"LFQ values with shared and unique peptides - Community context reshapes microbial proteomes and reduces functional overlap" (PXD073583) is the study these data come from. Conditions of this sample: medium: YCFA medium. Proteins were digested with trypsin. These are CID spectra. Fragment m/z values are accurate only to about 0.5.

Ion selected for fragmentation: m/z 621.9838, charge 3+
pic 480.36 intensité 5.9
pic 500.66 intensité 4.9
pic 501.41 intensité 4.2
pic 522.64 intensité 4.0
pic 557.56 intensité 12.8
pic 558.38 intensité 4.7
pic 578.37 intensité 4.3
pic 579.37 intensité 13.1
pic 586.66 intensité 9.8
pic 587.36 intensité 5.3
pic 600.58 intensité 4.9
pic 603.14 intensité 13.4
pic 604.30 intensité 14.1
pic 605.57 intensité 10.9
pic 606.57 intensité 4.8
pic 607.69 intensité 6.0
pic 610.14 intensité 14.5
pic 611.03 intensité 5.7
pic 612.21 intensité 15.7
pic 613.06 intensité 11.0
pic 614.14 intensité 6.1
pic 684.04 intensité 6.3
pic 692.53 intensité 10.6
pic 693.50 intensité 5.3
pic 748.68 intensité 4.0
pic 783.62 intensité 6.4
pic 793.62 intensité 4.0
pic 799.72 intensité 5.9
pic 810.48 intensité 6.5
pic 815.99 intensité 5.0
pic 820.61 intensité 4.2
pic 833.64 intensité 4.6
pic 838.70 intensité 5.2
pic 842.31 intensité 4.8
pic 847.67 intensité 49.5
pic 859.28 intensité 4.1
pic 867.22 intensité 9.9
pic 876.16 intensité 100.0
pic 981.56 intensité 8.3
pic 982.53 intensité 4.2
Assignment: IGGAYHGWSDQLVYGLK
Probability: 0.99
Modified residues: none
Formula: C87H126N22O24
Calculated monoisotopic mass: 1862.9315 Da
Error: -1.1 ppm
Intensity explained: 52%
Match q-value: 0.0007
Observed mass: 1862.930 Da
Order not shown by the fragments: G3-A4, Y5-W8, S9-D10, Y14-K17
Marked peaks:
pic 480.36 intensité 5.9 (y(4))
pic 500.66 intensité 4.9 (unassigned)
pic 501.41 intensité 4.2 (unassigned)
pic 522.64 intensité 4.0 (unassigned)
pic 557.56 intensité 12.8 (unassigned)
pic 558.38 intensité 4.7 (unassigned)
pic 578.37 intensité 4.3 (unassigned)
pic 579.37 intensité 13.1 (y(5))
pic 586.66 intensité 9.8 (b(11)++)
pic 587.36 intensité 5.3 (unassigned)
pic 600.58 intensité 4.9 (unassigned)
pic 603.14 intensité 13.4 (unassigned)
pic 604.30 intensité 14.1 (unassigned)
pic 605.57 intensité 10.9 (unassigned)
pic 606.57 intensité 4.8 (unassigned)
pic 607.69 intensité 6.0 (unassigned)
pic 610.14 intensité 14.5 (unassigned)
pic 611.03 intensité 5.7 (unassigned)
pic 612.21 intensité 15.7 (unassigned)
pic 613.06 intensité 11.0 (unassigned)
pic 614.14 intensité 6.1 (unassigned)
pic 684.04 intensité 6.3 (unassigned)
pic 692.53 intensité 10.6 (y(6))
pic 693.50 intensité 5.3 (y(6) isotope)
pic 748.68 intensité 4.0 (unassigned)
pic 783.62 intensité 6.4 (y(13)++)
pic 793.62 intensité 4.0 (unassigned)
pic 799.72 intensité 5.9 (unassigned)
pic 810.48 intensité 6.5 (unassigned)
pic 815.99 intensité 5.0 (unassigned)
pic 820.61 intensité 4.2 (y(7))
pic 833.64 intensité 4.6 (unassigned)
pic 838.70 intensité 5.2 (unassigned)
pic 842.31 intensité 4.8 (b(8))
pic 847.67 intensité 49.5 (y(15)++)
pic 859.28 intensité 4.1 (unassigned)
pic 867.22 intensité 9.9 (y(16)-H2O++)
pic 876.16 intensité 100.0 (y(16)++)
pic 981.56 intensité 8.3 (unassigned)
pic 982.53 intensité 4.2 (unassigned)